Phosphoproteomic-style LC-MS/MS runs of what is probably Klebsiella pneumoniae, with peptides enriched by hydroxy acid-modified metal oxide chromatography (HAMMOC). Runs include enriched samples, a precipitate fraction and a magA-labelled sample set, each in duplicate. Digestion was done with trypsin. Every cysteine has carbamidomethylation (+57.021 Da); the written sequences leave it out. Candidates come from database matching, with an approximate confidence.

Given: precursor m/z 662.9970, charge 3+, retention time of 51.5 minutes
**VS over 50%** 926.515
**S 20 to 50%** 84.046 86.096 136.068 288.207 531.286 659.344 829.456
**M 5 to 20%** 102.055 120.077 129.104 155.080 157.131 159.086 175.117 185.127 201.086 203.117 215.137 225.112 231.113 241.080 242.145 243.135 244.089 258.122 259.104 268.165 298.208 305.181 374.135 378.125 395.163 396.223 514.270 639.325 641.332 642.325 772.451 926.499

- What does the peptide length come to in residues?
  Length: 17 residues.

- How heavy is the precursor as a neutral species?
  1985.969 Da, where the mass equals 3 times (m/z − 1.00728).

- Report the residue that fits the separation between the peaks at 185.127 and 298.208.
  For a gap of 113.081, the match is leucine or isoleucine (L/I), with residue mass 113.084.

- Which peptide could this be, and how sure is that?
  {"ALLEFDDQEPGLQNEIR": 0.99}

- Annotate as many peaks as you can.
  * 829.46 = y7
* 86.10 = imm(L/I)
* 659.34 = y5
* 288.21 = y2
* 84.05 = imm(E-H2O)
* 531.29 = y4
* 175.12 = y1
* 185.13 = b2
* 396.22 = internal PGLQ
* 157.13 = a2
* 243.14 = internal LE
* 215.14 = internal LE-CO
* 298.21 = b3
* 102.06 = imm(E)
* 378.13 = internal FDD
* 155.08 = internal PG
* 926.50 = y8
* 242.15 = internal LQ
* 642.33 = y5-NH3
* 244.09 = internal DQ
* 268.17 = internal PGL
* 514.27 = y4-NH3
* 641.33 = y5-H2O

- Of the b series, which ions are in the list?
  b2 and b3.